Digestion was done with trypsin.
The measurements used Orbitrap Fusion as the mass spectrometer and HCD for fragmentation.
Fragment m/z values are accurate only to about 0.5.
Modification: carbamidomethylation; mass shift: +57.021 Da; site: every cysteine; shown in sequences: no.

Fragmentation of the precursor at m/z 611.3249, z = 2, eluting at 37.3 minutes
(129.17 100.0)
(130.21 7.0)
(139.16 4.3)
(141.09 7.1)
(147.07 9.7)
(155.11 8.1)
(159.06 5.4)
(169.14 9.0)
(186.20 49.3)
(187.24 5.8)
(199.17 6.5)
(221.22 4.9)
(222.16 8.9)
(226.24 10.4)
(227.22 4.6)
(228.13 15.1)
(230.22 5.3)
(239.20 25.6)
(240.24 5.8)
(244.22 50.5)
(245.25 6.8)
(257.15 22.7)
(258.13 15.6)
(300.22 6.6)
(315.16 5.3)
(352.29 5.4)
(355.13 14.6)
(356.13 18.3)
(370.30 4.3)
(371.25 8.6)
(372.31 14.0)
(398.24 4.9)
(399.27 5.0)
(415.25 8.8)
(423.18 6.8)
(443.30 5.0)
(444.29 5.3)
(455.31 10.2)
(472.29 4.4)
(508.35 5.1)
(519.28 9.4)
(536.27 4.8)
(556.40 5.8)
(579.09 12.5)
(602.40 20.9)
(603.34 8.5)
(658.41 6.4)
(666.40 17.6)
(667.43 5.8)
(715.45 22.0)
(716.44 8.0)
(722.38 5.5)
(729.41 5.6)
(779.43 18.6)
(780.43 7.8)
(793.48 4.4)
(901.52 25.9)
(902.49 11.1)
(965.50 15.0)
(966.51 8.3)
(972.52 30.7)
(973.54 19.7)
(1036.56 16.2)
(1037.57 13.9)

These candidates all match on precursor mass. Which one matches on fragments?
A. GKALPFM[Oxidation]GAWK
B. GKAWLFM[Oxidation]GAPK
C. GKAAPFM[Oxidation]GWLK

The peptide is GKAWLFM[Oxidation]GAPK (B).

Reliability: 99%
Peaks accounted for:
y1-18 129.17
y1 147.07
immonium W 159.06
b2-17 169.14
b2 186.20
y2-18 226.24
b3-18 239.20
y2 244.22
b3 257.15
y3 315.16
y4-17 355.13
y4 372.31
a4 415.25
b4 443.30
y5 519.28
b5 556.40
precursor-18^2 602.40
y6 666.40
y6 M+1 667.43
y7 779.43
y7 M+1 780.43
y8 965.50
y8 M+1 966.51
y9 1036.56